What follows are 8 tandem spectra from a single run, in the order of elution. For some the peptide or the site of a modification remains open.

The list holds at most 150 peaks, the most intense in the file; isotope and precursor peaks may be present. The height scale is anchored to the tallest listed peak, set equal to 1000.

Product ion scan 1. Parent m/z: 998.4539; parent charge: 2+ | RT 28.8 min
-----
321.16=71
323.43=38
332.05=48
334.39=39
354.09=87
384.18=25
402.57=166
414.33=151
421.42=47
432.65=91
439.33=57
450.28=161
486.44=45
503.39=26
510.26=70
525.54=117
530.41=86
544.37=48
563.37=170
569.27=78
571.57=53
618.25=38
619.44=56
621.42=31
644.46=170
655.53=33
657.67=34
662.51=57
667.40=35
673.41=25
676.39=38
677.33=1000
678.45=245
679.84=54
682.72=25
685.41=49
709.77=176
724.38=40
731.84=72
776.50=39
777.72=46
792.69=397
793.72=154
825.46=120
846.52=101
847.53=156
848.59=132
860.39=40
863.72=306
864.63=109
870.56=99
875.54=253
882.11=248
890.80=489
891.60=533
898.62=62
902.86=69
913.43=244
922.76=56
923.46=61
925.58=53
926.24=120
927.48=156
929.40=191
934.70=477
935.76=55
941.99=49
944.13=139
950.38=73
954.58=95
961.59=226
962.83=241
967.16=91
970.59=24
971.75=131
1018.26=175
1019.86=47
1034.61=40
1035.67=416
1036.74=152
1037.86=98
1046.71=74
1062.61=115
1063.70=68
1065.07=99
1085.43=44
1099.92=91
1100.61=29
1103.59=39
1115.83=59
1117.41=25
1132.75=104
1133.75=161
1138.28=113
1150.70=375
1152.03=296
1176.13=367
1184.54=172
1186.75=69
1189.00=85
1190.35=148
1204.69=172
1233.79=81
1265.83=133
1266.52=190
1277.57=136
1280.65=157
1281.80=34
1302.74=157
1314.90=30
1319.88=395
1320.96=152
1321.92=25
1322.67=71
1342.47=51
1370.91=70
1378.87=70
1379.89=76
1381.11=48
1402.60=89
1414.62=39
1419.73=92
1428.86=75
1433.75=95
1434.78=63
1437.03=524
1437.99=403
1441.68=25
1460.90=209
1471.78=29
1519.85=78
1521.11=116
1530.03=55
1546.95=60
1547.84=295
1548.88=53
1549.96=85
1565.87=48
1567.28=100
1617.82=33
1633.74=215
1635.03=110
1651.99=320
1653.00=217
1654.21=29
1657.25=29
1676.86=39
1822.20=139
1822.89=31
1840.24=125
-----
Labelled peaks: y3 +QFR at 450.28, y4 +I at 563.37, y5 +N at 677.33, y6 +N(deam) at 792.69, y7 +A at 863.72, y8 +A at 934.70, y9 +T at 1035.67, y10 +D at 1150.70, y11 +D at 1265.83, y12 +G at 1322.67, y13 +G at 1379.89, y14 +G at 1437.03, y16 +SQ at 1651.99, y17^2 +K at 890.80, b9 at 846.52, b10 +D at 961.59, b11 +T at 1062.61, b12 +A at 1133.75, b13 +A at 1204.69, b14 +N(deam) at 1319.88, b15 +N at 1433.75, b18 +IQF at 1822.20, y10-H2O at 1132.75, y15-NH3 at 1547.84, b4-H2O at 414.33, b7-NH3 at 657.67, b13-H2O at 1186.75, b14-NH3 at 1302.74, b4 or y3-H2O at 432.65, y5 iso1 at 678.45, y6 iso1 at 793.72, y7 iso1 at 864.63, y8 iso1 at 935.76, y9 iso1 at 1036.74, b11 iso1 at 1063.70, b14 iso1 at 1320.96, b15 iso1 at 1434.78, y14 iso1 at 1437.99, y15-NH3 iso1 at 1548.88, y16 iso1 at 1653.00
Proposed sequence: SEKSQGGGDDTAAN(deam)NIQFR
Certainty: probable
Alternatives: SEKSQGGGDDTAANN(deam)IQFR - outside chance
Chemical formula: C80H126N26O34; Calculated mass: 1994.8930 Da; Precursor mass error: +0.1 ppm; Intensity explained: 47%

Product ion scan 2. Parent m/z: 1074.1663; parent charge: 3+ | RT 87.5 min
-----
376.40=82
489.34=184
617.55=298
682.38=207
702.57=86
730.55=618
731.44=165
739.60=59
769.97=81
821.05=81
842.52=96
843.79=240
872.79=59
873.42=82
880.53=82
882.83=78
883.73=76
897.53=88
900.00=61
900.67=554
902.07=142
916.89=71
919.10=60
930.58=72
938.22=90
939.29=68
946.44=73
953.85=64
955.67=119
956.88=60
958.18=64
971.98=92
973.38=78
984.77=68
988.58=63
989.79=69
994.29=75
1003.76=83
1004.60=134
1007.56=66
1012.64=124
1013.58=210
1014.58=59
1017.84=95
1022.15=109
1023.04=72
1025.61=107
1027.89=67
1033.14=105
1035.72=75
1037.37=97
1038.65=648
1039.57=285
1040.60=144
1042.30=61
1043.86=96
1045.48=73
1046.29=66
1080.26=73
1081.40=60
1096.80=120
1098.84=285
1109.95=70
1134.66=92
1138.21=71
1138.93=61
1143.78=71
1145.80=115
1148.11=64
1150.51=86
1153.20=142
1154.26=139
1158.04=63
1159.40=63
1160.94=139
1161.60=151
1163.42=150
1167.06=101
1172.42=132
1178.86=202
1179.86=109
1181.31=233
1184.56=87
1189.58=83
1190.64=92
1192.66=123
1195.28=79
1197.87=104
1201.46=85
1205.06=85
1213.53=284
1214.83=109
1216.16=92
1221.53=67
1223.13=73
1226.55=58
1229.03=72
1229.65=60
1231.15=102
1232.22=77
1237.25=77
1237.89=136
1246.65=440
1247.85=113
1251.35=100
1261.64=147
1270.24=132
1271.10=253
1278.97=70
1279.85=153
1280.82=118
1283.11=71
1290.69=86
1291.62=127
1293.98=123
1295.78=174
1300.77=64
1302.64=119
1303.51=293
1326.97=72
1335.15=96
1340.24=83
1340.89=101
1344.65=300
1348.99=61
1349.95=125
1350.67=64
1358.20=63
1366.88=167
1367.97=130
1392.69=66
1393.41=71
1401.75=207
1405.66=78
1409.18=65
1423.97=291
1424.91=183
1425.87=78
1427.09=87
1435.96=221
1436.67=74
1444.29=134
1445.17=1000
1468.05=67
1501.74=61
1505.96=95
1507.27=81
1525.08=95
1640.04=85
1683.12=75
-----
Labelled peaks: y3 +NSR at 376.40, y4 +I at 489.34, y5 +Q at 617.55, y6 +L at 730.55, y7 +I at 843.79, y8 +G at 900.67, y10 +DY at 1178.86, y11 +T at 1279.85, y13 +GS at 1423.97, y15 +TD at 1640.04, y17^2 +RN at 955.67, y18^2 +N at 1012.64, y20^2 +AT at 1098.84, y22^2 +TQ at 1213.53, y23^2 +N at 1270.24, y26^2 +SNF at 1444.29, b5 at 682.38, b7 +NT at 897.53, b8 +Q at 1025.61, b9 +A at 1096.80, b10 +T at 1197.87, b18^2 at 1022.15, b21^2 +DYG at 1189.58, b7-NH3 at 880.53, b8-H2O at 1007.56, y12 or b24^2 at 1366.88, y6 iso1 at 731.44, y10 iso1 at 1179.86, y11 iso1 at 1280.82, y13 iso1 at 1424.91
Proposed sequence: (cam)-FESNFNTQATNRNTDGSTDYGILQINSR
Certainty: uncertain
Alternatives: FE(cam)SNFNTQATNRNTDGSTDYGILQINSR - outside chance

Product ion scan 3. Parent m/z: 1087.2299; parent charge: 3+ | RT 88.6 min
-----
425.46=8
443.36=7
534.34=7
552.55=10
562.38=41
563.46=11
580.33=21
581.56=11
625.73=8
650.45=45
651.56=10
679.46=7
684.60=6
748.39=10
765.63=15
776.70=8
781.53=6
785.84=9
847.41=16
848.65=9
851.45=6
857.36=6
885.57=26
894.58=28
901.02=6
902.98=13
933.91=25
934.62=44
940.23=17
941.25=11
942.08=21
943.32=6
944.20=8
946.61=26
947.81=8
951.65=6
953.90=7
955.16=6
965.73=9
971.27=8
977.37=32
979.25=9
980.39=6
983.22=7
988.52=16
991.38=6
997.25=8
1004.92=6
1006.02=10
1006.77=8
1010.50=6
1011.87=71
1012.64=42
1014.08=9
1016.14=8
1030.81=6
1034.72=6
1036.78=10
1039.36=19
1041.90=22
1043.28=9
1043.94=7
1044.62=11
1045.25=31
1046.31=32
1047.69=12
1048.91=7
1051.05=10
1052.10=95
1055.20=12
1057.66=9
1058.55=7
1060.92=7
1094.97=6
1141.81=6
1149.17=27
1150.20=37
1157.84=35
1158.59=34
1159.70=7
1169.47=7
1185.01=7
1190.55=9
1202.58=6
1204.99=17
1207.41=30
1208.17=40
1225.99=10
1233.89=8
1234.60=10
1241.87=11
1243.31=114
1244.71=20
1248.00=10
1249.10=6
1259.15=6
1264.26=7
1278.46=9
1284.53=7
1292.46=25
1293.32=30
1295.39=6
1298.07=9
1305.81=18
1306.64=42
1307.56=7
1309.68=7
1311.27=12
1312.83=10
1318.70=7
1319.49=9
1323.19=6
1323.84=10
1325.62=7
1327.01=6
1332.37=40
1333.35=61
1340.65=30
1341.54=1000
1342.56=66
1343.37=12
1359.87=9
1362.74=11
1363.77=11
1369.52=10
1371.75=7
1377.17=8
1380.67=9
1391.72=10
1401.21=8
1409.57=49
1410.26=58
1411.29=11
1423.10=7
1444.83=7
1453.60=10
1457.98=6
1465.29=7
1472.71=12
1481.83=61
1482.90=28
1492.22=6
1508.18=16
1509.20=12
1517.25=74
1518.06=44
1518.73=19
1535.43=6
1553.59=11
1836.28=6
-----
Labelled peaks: y6 at 650.45, y21^2 at 1207.41, y23^2 +VA at 1292.46, y25^2 +HP at 1409.57, y28^3 +AGS at 1011.87, b6 at 580.33, b10 at 946.61, b20^2 at 1052.10, b6-H2O at 562.38, b6-H2O iso1 at 563.46, y6 iso1 at 651.56
Proposed sequence: (cam)-AVAGSHPVAVQC(cam)QEAQLVVTVHRDLFGTGR
Certainty: outside chance
Alternatives: AVAGSH(cam)PVAVQC(cam)QEAQLVVTVHRDLFGTGR - outside chance

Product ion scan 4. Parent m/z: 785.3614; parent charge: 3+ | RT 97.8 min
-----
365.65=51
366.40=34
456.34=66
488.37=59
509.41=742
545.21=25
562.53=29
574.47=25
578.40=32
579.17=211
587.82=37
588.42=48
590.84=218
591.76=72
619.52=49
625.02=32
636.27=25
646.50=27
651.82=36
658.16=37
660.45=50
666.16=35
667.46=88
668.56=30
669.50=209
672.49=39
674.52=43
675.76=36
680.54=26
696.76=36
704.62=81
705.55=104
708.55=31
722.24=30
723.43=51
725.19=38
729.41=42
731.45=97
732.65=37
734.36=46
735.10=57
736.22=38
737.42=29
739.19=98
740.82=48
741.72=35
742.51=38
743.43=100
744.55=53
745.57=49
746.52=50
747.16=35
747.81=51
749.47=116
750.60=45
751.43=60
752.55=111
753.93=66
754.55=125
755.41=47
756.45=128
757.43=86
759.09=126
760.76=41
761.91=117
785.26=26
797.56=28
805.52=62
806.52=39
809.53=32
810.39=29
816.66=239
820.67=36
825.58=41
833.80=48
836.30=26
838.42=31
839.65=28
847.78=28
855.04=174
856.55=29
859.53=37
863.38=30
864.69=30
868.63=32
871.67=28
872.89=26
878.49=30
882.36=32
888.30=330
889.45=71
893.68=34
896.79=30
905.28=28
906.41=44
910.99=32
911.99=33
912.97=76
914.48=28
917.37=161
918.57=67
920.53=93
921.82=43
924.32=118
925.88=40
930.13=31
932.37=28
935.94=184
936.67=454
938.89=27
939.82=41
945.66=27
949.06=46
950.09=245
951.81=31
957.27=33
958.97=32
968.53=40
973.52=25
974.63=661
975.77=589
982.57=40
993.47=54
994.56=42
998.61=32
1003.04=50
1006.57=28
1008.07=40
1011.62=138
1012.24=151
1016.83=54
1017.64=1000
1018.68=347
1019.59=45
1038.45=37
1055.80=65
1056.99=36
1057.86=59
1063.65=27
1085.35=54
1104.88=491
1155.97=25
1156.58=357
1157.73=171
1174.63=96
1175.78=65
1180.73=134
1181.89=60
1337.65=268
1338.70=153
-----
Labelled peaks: y4 at 456.34, y5 +Y at 619.52, y7 +AD at 805.52, y8 +D at 920.53, y9 +P at 1017.64, y9^2 at 509.41, y10 +Y at 1180.73, y10^2 at 590.84, b8 at 924.32, b9 +S at 1011.62, b10 +Y at 1174.63, b11 +Y at 1337.65, b11^2 at 669.50, b16^2 at 950.09, b19^2 +PLV at 1104.88, b10-H2O at 1156.58, y7 iso1 at 806.52, y9 iso1 at 1018.68, b10-H2O iso1 at 1157.73, b10 iso1 at 1175.78, y10 iso1 at 1181.89, b11 iso1 at 1338.70
Proposed sequence: (cam)-IATDESYSSYYPDADYPLVK
Certainty: uncertain
Alternatives: IATD(cam)ESYSSYYPDADYPLVK - outside chance; IATDE(cam)SYSSYYPDADYPLVK - outside chance

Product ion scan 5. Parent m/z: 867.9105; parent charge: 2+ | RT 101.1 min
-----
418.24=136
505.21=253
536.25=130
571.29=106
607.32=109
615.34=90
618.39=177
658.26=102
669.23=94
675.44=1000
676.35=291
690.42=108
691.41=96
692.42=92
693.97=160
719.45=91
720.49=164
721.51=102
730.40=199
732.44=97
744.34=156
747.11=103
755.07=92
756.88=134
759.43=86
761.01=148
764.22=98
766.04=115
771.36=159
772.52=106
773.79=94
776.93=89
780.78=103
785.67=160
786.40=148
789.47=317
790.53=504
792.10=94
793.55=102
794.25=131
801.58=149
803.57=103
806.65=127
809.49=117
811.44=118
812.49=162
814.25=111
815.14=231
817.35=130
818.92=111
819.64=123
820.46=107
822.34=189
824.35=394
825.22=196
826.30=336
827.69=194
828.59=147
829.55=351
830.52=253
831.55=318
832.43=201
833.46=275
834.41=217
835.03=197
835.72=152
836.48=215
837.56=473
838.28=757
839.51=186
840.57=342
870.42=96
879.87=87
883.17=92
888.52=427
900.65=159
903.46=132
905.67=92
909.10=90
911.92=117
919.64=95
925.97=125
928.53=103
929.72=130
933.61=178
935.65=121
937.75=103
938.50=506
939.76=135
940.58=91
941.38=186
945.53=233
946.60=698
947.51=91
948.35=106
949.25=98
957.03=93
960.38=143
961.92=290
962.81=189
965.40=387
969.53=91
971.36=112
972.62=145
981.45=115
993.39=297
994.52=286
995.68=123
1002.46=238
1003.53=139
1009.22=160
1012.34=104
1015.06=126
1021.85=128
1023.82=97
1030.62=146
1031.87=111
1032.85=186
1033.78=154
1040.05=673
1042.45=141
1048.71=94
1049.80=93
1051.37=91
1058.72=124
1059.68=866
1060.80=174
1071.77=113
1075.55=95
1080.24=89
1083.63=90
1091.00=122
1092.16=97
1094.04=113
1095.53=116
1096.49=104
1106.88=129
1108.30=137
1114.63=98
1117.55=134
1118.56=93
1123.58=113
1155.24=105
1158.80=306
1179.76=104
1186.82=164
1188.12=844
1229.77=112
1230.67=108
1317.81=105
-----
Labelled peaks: no assignments
Proposed sequence: none found

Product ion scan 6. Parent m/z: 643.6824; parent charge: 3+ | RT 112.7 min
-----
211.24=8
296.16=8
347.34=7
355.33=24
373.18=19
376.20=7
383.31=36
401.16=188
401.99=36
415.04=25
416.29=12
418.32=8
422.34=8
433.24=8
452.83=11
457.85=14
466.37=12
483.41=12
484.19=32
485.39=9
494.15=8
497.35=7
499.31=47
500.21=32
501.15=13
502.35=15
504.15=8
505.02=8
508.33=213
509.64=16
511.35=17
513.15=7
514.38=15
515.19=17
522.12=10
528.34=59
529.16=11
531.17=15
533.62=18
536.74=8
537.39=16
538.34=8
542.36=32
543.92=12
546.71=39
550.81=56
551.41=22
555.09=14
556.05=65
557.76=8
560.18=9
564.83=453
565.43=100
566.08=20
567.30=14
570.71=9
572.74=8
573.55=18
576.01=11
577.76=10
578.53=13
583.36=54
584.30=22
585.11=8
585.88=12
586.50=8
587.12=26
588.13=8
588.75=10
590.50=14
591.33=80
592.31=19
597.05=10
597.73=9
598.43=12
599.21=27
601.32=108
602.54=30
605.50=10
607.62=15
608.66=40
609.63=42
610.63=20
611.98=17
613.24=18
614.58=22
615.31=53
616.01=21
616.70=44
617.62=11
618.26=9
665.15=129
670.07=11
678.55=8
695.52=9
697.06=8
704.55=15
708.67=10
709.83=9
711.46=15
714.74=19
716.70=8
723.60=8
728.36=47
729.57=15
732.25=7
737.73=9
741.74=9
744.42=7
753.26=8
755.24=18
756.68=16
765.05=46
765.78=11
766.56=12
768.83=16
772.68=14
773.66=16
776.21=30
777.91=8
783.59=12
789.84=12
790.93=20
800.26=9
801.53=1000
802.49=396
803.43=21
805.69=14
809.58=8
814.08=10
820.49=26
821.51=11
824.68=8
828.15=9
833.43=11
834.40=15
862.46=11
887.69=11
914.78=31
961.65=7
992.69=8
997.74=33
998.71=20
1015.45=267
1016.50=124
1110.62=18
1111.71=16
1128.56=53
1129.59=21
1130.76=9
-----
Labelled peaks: y5 at 591.33, y7 +PL at 801.53, y12^2 at 665.15, y14^2 +TV at 765.05, b4 at 401.16, b6 +TV at 601.32, b10 at 1015.45, b10^2 at 508.33, b11 +I at 1128.56, b11^2 at 564.83, b5-H2O at 484.19, b6-H2O at 583.36, b10-H2O^2 at 499.31, b4 iso1 at 401.99, b6-H2O iso1 at 584.30, y5 iso1 at 592.31, y7 iso1 at 802.49, b10 iso1 at 1016.50, b11 iso1 at 1129.59
Proposed sequence: ETGITVN(deam)GNQIPLPFSLK
Certainty: probable
Alternatives: ETGITVNGN(deam)QIPLPFSLK - outside chance
Chemical formula: C87H141N21O28; Calculated mass: 1928.0255 Da; Precursor mass error: -0.1 ppm; Intensity explained: 60%

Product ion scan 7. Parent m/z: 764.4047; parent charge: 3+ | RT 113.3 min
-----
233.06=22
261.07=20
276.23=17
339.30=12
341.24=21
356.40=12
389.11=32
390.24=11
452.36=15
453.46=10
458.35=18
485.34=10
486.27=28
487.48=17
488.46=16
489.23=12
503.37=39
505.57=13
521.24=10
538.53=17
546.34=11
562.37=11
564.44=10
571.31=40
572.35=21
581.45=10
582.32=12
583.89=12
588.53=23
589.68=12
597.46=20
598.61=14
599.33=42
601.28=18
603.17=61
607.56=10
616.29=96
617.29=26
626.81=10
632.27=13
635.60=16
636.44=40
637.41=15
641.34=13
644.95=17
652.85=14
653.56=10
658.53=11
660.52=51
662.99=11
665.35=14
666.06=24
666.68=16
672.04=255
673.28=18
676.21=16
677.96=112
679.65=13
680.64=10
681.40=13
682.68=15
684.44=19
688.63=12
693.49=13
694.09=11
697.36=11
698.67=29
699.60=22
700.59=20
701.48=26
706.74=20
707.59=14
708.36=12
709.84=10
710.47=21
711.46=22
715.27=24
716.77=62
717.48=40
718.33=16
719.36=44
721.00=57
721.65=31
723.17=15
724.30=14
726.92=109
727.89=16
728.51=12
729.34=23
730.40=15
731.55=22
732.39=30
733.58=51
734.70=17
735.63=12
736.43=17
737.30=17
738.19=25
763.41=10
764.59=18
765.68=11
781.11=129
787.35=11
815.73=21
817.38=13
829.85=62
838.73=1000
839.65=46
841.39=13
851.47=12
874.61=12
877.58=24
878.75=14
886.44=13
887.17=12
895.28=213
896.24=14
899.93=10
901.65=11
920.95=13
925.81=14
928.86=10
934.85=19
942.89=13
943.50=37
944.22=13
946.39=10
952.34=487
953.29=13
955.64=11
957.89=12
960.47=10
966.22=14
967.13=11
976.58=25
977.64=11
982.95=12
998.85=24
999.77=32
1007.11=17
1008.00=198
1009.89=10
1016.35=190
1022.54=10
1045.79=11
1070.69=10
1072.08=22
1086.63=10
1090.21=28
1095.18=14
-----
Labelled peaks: y5 at 636.44, y7 +LK at 877.58, y8 +V at 976.58, y11^2 +DEV at 660.52, y14^2 +GAL at 781.11, y15^2 +N(deam) at 838.73, y16^2 +L at 895.28, y17^2 +N at 952.34, y18^2 +Q at 1016.35, y18^3 at 677.96, y19^3 +F at 726.92, b2 +IF at 261.07, b3 +Q at 389.11, b4 +N at 503.37, b5 +L at 616.29, b6 +N(deam) at 731.55, b4-NH3 at 486.27, b5-NH3 at 599.33, y18-H2O^3 or y18-NH3^3 at 672.04, b3 iso1 at 390.24, b5 iso1 at 617.29, y5 iso1 at 637.41, y7 iso1 at 878.75, y8 iso1 at 977.64
Proposed sequence: IFQNLN(deam)GALDEVVLKFENAR
Certainty: probable
Chemical formula: C103H163N27O32; Calculated mass: 2290.1957 Da; Precursor mass error: -1.5 ppm; Intensity explained: 55%

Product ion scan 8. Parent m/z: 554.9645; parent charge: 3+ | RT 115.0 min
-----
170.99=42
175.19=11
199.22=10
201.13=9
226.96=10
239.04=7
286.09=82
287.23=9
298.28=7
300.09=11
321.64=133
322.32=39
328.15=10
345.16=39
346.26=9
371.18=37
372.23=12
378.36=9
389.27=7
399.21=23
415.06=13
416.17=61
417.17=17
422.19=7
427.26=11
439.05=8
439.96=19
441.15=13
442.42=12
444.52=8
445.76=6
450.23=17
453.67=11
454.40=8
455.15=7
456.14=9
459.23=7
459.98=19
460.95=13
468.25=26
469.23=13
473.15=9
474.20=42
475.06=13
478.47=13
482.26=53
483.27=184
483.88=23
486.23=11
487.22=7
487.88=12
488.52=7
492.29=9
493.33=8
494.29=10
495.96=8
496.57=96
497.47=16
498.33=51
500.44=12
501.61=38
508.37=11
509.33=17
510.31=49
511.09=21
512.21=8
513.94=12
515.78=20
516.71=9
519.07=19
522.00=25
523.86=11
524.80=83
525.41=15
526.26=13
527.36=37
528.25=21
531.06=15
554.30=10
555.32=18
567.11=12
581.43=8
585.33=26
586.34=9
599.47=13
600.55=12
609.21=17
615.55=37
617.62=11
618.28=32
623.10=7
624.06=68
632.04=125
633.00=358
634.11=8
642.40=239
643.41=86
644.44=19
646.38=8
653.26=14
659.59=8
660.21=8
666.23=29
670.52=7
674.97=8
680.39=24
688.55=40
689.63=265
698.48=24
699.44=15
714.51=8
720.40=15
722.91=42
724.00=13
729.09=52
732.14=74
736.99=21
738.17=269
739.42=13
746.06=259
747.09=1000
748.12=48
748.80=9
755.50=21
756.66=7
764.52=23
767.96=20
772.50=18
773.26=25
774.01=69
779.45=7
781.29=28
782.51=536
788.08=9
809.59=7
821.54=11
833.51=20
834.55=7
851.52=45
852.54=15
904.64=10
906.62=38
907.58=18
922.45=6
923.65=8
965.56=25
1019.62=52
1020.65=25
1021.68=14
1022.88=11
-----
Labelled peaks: no assignments
Proposed sequence: no reliable match

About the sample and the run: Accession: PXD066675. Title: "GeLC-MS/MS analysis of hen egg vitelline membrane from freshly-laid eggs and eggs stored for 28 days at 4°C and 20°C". Sample organism: Gallus gallus. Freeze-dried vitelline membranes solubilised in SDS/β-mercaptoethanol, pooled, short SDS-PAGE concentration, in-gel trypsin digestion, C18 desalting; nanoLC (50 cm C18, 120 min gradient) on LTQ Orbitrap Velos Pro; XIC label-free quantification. Experimental condition: strain: Lohmann Tradition laying hens; material: egg vitelline membrane; time: 28 days storage; treatment: storage at 4 °C. Enzyme used for proteolysis: trypsin. The peptides were measured on LTQ Orbitrap Velos. Fragment masses are of low resolution, good to about 0.5 m/z.